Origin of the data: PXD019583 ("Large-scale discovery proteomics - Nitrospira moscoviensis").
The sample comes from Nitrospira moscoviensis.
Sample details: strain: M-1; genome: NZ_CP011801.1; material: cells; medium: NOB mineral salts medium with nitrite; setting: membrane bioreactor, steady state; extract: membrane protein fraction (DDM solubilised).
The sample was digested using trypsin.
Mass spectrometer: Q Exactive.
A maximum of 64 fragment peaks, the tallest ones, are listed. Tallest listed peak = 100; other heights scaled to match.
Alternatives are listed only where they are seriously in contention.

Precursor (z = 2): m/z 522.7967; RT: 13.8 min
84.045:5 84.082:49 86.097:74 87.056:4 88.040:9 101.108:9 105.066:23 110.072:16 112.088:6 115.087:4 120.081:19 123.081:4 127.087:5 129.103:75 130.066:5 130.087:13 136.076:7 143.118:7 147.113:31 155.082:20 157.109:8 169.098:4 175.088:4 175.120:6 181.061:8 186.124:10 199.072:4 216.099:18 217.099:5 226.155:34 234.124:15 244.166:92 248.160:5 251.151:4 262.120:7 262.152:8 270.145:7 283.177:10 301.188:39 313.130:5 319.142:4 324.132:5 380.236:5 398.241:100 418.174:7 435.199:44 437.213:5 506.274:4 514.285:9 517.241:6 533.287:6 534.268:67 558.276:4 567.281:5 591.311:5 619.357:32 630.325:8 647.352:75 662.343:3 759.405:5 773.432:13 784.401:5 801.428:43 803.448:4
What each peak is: 147.113 -> y1+; 244.166 -> y2+; 301.188 -> y3+; 398.241 -> y4+; 435.199 -> b3+; 534.268 -> b4+; 647.352 -> b5+; 801.428 -> b7+; 129.103 -> y1-H2O+; 130.087 -> y1-NH3+; 226.155 -> y2-H2O+; 283.177 -> y3-H2O+; 418.174 -> b3-NH3+; 517.241 -> b4-NH3+; 630.325 -> b5-NH3+; 784.401 -> b7-NH3+; 506.274 -> a4+; 619.357 -> a5+; 773.432 -> a7+; 514.285 -> p-NH3++; 127.087 -> PG-CO internal; 155.082 -> PG internal; 84.082 -> immonium K-NH3; 86.097 -> immonium L/I; 88.040 -> immonium D; 101.108 -> immonium K; 112.088 -> immonium R-NH3; 136.076 -> immonium Y
Potential peptides:
#1 RYDVIPGPK - 99%
Mods: none
Elemental formula: C48H77N13O13
Monoisotopic mass: 1043.5764 Da
Precursor mass error: +2.4 ppm
Cleavages seen: 6 of 8
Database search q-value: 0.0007
Measured neutral mass: 1043.579 Da
Peptide ends: one end was not made by the enzyme
Residues the ladder does not order: R1-D3